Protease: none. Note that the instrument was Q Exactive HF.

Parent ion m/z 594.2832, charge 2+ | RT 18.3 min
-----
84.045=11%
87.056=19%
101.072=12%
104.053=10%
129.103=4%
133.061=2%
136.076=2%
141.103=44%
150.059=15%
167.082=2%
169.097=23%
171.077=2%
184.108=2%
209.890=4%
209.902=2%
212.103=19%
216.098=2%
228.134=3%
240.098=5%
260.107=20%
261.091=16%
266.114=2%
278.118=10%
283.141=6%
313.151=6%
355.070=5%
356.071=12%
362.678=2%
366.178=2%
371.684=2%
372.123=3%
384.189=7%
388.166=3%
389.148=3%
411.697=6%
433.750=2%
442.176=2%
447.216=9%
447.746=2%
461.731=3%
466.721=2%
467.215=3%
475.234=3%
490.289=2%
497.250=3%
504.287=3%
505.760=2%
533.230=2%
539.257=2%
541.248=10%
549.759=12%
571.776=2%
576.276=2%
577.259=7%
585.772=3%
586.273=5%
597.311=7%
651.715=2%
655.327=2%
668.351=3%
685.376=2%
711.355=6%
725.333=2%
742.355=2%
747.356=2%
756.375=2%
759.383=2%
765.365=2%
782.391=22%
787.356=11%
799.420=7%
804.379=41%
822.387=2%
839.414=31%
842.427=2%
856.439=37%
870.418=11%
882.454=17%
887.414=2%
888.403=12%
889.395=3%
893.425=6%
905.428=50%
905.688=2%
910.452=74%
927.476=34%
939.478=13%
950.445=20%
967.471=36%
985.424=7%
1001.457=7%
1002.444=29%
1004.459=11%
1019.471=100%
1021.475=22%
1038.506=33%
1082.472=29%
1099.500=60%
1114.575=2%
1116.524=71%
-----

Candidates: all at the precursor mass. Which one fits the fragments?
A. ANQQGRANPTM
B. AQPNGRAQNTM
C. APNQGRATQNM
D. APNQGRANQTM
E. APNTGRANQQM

Select E (APNTGRANQQM).

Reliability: 99%
Fragment ions: imm(Q-NH3) (84.045), imm(N) (87.056), imm(Q) (101.072), imm(M) (104.053), a2 (141.103), y1 (150.059), b2 (169.097), int(PN-CO) (184.108), int(PN) (212.103), int(NT) (216.098), y2-H2O (260.107), y2-NH3 (261.091), b3-NH3 (266.114), y2 (278.118), b3 (283.141), int(PNT) (313.151), b4-H2O (366.178), b4 (384.189), y3-H2O (388.166), y3-NH3 (389.148), b9-NH3^2 (447.216), y10-H2O^2 (549.759), precursor-NH3^2 (585.772), b6 (597.311), b7 (668.351), y6 (747.356), b8-NH3 (765.365), b8 (782.391), y7-NH3 (787.356), y7 (804.379), a9 (882.454), y8-H2O (887.414), y8-NH3 (888.403), b9-NH3 (893.425), y8 (905.428), b9 (910.452), y9-H2O (1001.457), y9-NH3 (1002.444), y9 (1019.471), b10-NH3 (1021.475), b10 (1038.506), y10-NH3 (1099.500), y10 (1116.524)